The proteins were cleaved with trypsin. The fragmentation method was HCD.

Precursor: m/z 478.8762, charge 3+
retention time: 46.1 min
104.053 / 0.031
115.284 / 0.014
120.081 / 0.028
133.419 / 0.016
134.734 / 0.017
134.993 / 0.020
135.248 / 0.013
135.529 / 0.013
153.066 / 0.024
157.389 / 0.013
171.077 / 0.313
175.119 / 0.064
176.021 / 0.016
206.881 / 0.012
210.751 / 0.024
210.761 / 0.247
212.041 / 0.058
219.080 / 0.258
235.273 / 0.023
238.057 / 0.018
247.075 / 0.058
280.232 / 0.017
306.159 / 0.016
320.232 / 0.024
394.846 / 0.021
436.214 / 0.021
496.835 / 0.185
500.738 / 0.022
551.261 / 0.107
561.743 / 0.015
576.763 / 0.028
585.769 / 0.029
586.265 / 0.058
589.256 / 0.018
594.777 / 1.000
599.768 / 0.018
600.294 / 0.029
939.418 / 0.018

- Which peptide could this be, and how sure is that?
  DMSTERDFFMR [almost certain]

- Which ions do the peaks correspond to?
  104.053 imm(M)
120.081 imm(F)
175.119 y1
219.080 a2
247.075 b2
306.159 y2
436.214 y6++
500.738 y7++
551.261 y8++
585.769 y9-H2O++
586.265 y9-NH3++
594.777 y9++
600.294 y4

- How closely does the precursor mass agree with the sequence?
  Against the calculated m/z of 478.8762, the error is 0.0 ppm.